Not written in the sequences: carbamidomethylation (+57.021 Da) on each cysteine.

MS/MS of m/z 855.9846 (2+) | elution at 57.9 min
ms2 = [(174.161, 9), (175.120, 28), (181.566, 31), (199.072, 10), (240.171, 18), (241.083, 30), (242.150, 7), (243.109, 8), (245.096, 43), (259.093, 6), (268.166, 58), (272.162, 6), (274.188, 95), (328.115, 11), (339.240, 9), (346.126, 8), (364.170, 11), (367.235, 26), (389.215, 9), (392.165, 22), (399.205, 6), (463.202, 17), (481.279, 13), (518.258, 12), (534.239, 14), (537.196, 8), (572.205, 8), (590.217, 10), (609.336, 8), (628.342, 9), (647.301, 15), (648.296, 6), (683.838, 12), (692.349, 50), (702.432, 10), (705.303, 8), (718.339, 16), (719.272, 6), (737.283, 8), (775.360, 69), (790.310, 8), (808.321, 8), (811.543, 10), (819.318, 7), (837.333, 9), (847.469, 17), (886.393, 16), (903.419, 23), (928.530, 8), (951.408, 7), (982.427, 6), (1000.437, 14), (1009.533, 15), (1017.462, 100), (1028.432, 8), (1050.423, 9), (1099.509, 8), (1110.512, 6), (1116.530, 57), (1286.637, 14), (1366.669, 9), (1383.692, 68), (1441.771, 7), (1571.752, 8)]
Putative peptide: RLPTESVPEPK(ac)LFR
Certainty: 90%
Mods: acetylation on K11
Elemental formula: C78H127N21O22
Calculated monoisotopic mass: 1709.9465 Da
Share of listed intensity explained: 7%
Cleavages seen: 4 of 13
Source protein: Large ribosomal subunit protein eL20A (RPL20A, P0CX23)
Order not shown by the fragments: R1-L2, P3-V7, P8-E9, P10-F13
Interpreted peaks: 175.120 y1 | 702.432 y5 | 928.530 y7 | 1441.771 y12 | 1009.533 b9 | 847.469 prec-NH3^2

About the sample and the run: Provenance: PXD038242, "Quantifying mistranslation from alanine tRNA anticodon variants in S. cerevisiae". Sample source (organism): Saccharomyces cerevisiae. Bead-beating lysis, reduction/alkylation, LysC digestion (or Sulfo-NHS acetylation plus trypsin for Lys variants), C18 stage-tip desalting; C18 nanoLC 95-min gradient, Orbitrap Eclipse data-dependent HCD MS/MS. Enzyme: trypsin. Fragmentation by HCD; spectra measured on Orbitrap Eclipse.